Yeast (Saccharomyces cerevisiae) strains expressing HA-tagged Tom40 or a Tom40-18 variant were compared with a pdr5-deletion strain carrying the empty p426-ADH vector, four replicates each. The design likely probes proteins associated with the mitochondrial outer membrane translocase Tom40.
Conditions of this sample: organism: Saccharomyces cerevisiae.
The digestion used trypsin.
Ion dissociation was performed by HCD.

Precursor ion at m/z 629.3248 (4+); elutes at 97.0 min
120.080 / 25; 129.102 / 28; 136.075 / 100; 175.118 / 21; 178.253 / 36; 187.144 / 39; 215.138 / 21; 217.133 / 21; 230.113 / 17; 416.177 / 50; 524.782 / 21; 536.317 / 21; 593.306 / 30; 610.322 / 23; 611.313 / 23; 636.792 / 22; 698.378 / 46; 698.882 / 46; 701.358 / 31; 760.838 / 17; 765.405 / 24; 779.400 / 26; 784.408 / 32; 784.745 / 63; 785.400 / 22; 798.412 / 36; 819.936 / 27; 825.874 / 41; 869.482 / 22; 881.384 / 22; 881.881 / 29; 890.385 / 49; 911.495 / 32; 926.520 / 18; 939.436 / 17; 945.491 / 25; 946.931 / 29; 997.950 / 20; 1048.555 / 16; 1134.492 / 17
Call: YGNEEALVKDPIHHLFDVYVR - near certain, 99%
Elemental formula: C116H172N30O33 | Calculated mass: 2513.2703 Da | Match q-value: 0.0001
What each peak is: 136.075 imm. Y, 784.745 y20+++ isotope, 698.882 y11++ isotope, 698.378 y11++, 798.412 y6+, 784.408 y20+++, 911.495 y7+, 593.306 y9++, 819.936 y13++, 120.080 imm. F, 765.405 y19+++, 175.118 y1+, 524.782 y8++, 536.317 y4+, 1048.555 y8+